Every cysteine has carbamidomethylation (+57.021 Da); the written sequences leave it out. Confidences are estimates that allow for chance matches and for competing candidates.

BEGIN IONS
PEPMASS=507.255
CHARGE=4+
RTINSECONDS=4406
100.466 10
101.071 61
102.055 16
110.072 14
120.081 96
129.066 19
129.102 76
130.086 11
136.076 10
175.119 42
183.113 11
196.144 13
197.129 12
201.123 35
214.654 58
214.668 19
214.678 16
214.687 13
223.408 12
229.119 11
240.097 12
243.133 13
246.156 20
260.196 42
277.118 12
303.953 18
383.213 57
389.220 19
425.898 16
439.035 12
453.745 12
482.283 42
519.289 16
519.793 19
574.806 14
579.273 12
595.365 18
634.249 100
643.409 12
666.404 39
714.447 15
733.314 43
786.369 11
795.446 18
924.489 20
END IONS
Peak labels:
imm(Q): 101.071
imm(E): 102.055
imm(H): 110.072
y1: 175.119
internal EV-CO: 201.123
internal EV: 229.119
internal LE: 243.133
y2: 246.156
y3: 383.213
y8-H2O++: 453.745
y4: 482.283
y9++: 519.289
y9++ iso1: 519.793
y10-NH3++: 574.806
y5: 595.365
b5: 634.249
y6: 666.404
b6: 733.314
y7: 795.446
y8: 924.489
Suggested sequence: KCESEVQQLEEALVHAR (prob. 0.99)
Modifications: only the fixed ones
Molecular formula: C84H140N26O30S
Calculated monoisotopic mass: 2024.9949 Da
Explained intensity: 52%
Backbone bonds with an ion: 11 of 16
Taxon: Mus musculus
Order not fixed by the main ion series: K1-E5

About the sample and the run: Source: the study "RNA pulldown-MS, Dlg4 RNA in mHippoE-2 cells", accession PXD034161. Origin (species): Mus musculus. Recorded for this sample: strain: mHippoE-2; material: hippocampal cell line lysate; extract: RNA pulldown, streptavidin-agarose, biotin elution. Digest: trypsin. Instrument for these spectra: Q Exactive HF.